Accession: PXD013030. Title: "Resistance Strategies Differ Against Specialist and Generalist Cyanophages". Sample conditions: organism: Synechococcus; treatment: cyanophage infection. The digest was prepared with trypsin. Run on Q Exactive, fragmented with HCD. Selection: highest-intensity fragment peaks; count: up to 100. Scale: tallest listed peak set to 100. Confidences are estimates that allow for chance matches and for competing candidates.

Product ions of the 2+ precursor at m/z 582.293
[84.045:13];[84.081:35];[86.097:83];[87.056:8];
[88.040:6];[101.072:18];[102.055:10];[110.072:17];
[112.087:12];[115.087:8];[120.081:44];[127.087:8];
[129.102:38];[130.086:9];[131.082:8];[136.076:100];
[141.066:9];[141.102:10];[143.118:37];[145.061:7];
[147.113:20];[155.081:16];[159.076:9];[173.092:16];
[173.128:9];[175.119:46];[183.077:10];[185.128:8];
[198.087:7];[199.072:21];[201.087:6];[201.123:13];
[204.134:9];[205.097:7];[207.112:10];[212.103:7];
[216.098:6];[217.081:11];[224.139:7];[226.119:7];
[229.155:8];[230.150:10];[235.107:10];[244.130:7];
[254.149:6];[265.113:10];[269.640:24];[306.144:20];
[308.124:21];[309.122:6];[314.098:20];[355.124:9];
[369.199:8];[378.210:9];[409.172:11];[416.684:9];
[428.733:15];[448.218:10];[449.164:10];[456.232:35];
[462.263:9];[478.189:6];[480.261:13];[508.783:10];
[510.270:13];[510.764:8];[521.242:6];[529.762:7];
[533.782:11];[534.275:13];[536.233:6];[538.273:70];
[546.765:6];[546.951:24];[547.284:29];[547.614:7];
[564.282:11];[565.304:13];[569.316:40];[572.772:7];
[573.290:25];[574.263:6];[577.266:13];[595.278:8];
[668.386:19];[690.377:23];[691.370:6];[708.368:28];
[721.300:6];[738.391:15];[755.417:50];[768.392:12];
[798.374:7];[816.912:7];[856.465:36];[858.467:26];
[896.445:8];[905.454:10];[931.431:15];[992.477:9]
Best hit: SGYTSVISH[Carbamidomethyl]R, 0.90
Theoretical neutral mass: 1162.5731 Da | Intensity explained: 36% | Cleavages seen: 8 of 9 | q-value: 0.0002 | Residues whose order the peaks leave open: S1-G2
Fragment matches: [(136.076, "Imm-Y"), (86.097, "Imm-L/I"), (755.417, "y6"), (175.119, "y1"), (569.316, "y4"), (856.465, "y7"), (456.232, "y3"), (573.290, "precursor-H2O²⁺"), (308.124, "b3"), (668.386, "y5"), (110.072, "Imm-H"), (428.733, "y7²⁺"), (738.391, "y6-NH3"), (577.266, "b6-H2O"), (510.270, "y8²⁺"), (112.087, "Imm-R-NH3"), (409.172, "b4"), (378.210, "y6²⁺"), (595.278, "b6"), (369.199, "y2"), (145.061, "b2"), (478.189, "b5-H2O")]